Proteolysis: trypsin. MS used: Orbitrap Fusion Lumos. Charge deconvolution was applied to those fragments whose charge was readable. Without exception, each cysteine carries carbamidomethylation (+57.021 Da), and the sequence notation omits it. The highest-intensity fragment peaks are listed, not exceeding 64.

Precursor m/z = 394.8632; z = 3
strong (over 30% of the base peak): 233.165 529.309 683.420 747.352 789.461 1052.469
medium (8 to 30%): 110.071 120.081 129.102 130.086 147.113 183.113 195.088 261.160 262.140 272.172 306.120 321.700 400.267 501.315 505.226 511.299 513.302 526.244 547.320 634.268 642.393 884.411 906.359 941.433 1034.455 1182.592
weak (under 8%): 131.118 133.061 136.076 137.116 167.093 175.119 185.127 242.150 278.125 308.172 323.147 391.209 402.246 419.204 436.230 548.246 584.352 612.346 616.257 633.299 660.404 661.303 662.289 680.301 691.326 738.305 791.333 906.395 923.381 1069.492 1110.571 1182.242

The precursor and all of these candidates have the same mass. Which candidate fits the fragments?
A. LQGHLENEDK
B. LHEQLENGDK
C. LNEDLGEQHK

Option A.

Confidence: 99%
Fragment assignments: 147.113 y1, 262.140 y2, 505.226 y4, 634.268 y5, 747.352 y6, 884.411 y7, 941.433 y8, 1069.492 y9, 242.150 b2, 436.230 b4, 129.102 y1-H2O, 130.086 y1-NH3, 616.257 y5-H2O, 1052.469 y9-NH3, 526.244 y9-H2O++, 419.204 b4-NH3, 308.172 internal GHL, 323.147 internal QGH, 110.071 immonium H